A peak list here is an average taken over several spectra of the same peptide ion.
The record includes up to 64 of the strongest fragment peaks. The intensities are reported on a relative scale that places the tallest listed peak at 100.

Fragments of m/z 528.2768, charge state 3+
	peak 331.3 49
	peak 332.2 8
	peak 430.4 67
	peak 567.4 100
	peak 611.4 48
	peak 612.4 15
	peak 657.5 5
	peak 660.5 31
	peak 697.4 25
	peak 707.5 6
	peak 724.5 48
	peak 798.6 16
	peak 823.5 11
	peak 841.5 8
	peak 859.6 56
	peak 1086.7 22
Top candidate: HM(ox)VLNLYEHVGVR
Confidence in the match: very strong, 99%
Chemical formula: C70H111N21O19S | Intensity explained: 81% | Bond coverage: 6 of 12 | Order not fixed by the main ion series: H1-L4, Y7-E8, G11-R13
Annotation: 331.3 y3, 430.4 y4, 567.4 y5, 611.4 b5, 612.4 b5 M+1, 707.5 b6-NH3, 724.5 b6, 841.5 y7-H2O, 859.6 y7, 1086.7 y9

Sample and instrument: The sample is from Zea mays. Ion dissociation was performed by HCD. Expect fragment mass errors of up to 0.5 m/z.